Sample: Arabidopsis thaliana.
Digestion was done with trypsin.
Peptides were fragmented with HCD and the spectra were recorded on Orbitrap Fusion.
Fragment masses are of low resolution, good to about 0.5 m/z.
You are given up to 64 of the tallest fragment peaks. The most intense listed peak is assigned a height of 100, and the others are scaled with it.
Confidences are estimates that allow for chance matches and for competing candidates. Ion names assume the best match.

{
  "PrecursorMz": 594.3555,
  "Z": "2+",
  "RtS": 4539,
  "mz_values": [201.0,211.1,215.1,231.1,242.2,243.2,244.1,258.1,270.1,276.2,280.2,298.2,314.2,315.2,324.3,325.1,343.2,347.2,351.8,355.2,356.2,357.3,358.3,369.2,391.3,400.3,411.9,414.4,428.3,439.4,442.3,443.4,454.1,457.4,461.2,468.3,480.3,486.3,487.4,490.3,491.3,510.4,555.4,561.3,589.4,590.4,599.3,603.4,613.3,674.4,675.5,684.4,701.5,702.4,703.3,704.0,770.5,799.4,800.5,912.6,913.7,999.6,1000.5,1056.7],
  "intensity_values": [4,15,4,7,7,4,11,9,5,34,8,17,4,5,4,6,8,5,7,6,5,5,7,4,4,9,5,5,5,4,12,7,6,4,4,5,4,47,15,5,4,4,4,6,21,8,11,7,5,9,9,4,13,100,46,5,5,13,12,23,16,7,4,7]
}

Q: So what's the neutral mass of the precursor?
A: 1186.696 Da, obtained as 2 × (m/z − 1.00728).

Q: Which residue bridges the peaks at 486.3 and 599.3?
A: The gap is 113.0, which matches leucine or isoleucine (L/I), residue mass 113.1.

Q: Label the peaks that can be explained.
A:
* 276.2 = y3
* 486.3 = y5
* 599.3 = y6
* 244.1 = b2
* 343.2 = b3
* 442.3 = b4
* 589.4 = b5
* 702.4 = b6
* 799.4 = b7
* 400.3 = b7++
* 912.6 = b8
* 999.6 = b9
* 1056.7 = b10
* 258.1 = y3-H2O
* 468.3 = y5-H2O
* 325.1 = b3-H2O
* 684.4 = b6-H2O
* 315.2 = a3
* 414.4 = a4
* 561.3 = a5
* 674.4 = a6
* 487.4 = y5 iso1
* 590.4 = b5 iso1
* 703.3 = b6 iso1
* 913.7 = b8 iso1
* 1000.5 = b9 iso1

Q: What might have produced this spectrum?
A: KDVVFLPISGL
Confidence in the match: 99%

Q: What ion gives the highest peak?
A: The identity of the m/z 702.4 peak is b6: the first 6 residues (KDVVFL), charge 1+.